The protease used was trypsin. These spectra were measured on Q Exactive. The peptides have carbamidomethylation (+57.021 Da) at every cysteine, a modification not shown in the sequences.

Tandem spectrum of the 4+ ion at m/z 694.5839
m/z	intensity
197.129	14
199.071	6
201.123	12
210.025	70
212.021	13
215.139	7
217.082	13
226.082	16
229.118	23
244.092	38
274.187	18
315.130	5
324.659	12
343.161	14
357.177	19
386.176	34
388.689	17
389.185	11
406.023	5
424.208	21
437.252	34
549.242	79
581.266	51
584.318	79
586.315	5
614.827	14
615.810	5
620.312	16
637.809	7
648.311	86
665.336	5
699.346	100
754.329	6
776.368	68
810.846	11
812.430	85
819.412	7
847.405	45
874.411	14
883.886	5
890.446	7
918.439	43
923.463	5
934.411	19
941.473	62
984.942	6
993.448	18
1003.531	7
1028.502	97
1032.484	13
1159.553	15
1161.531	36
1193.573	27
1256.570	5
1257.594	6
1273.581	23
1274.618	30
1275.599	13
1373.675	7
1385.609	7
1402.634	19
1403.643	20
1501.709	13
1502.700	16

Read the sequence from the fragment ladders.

For precursor m/z 694.5839 and charge 4+: neutral mass 2774.306 Da.

y series (read from the C-terminus; start 19.018, water plus a proton):
y2 274.187: +255.169 = a gap that fits R + V (order open)
y3 437.252: +163.065 = Y
y4 584.318: +147.066 = F
y5 699.346: +115.028 = D
y6 812.430: +113.084 = L/I
y7 941.473: +129.043 = E
y8 1028.502: +87.029 = S
y9 1159.553: +131.051 = M
y10 1273.581: +114.028 = N
y11 1402.634: +129.053 = E
y12 1501.709: +99.075 = V
Going from the last y ion to the whole peptide (MH+): 1273.60 = an unresolved gap

b series, N-terminal residue first, counted from a proton (1.007):
b ion 386.176: +385.169 = an unresolved gap
b ion 549.242: +163.066 = Y
b ion 648.311: +99.069 = V
b ion 776.368: +128.057 = Q
b ion 847.405: +71.037 = A
b ion 918.439: +71.034 = A
b ion 1032.484: +114.045 = N
b ion 1161.531: +129.047 = E
b ion 1274.618: +113.087 = L/I
b ion 1373.675: +99.057 = V

That gives [385.169 Da]YVQAANELVENMSELDFY[255.169 Da]; these steps do not settle the rest. L stands for leucine or isoleucine, which have the same mass.

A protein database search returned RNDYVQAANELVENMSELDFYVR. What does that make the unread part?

385.169 = RND (calculated 385.171)
255.169 = VR (calculated 255.170)
The peptide's calculated mass is 2774.297 Da.

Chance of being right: 99%
Annotated peaks: 199.07: int. SE-H2O, 201.12: int. VE-CO, 217.08: int. SE, 226.08: int. NE-H2O, 229.12: int. VE, 244.09: int. NE, 274.19: y2, 315.13: int. ANE, 324.66: b5^2, 343.16: int. VEN, 357.18: int. NEL, 386.18: b3, 388.69: b6^2, 424.21: b7^2, 437.25: y3, 549.24: b4, 581.27: b10^2, 584.32: y4, 620.31: a5, 637.81: b11^2, 648.31: b5, 699.35: y5, 776.37: b6, 812.43: y6, 819.41: a7, 847.41: b7, 874.41: b15^2, 890.45: a8, 918.44: b8, 923.46: y7-H2O, 941.47: y7, 1028.50: y8, 1032.48: b9, 1159.55: y9, 1161.53: b10, 1256.57: y10-NH3, 1257.59: b11-NH3, 1273.58: y10, 1274.62: b11, 1373.68: b12, 1385.61: y11-NH3, 1402.63: y11, 1403.64: y11 13C, 1501.71: y12, 1502.70: y12 13C